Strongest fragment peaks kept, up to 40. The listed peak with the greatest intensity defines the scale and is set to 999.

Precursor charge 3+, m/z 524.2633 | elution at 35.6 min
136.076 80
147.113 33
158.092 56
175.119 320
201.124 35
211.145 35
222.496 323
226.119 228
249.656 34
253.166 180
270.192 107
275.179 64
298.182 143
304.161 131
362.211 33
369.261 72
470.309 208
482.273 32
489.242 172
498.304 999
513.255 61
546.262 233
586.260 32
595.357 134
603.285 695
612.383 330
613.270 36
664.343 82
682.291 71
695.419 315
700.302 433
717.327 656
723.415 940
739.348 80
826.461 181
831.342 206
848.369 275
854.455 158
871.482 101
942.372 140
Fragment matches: {"498.304": "b4", "723.415": "b6", "603.285": "y6", "717.327": "y7", "700.302": "y7-NH3", "175.119": "y1", "695.419": "a6", "848.369": "y8", "546.262": "y5", "226.119": "int. PQ", "470.309": "a4", "831.342": "y8-NH3", "826.461": "a7", "253.166": "b2-NH3", "489.242": "y4", "854.455": "b7", "298.182": "b5++", "595.357": "b5", "304.161": "y2", "270.192": "b2", "369.261": "b3", "158.092": "y1-NH3", "249.656": "b4++", "362.211": "b6++", "482.273": "int. RVEP", "586.260": "y6-NH3"}
Putative peptide: IRVEPQMNGGGQER
Posterior probability: 99%
Not ruled out: none close
Mods: none
Calculated monoisotopic mass: 1569.7682 Da
Error: -0.1 ppm
Share of listed intensity explained: 83%
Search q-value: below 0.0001
Species: Cajanus cajan
Observed mass: 1569.768 Da
Order not shown by the fragments: I1-R2, G11-Q12

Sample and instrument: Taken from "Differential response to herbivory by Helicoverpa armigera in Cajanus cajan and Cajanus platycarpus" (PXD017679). Sample organism: Cajanus cajan. The proteins underwent trypsin digestion. MS/MS acquired on Q Exactive HF.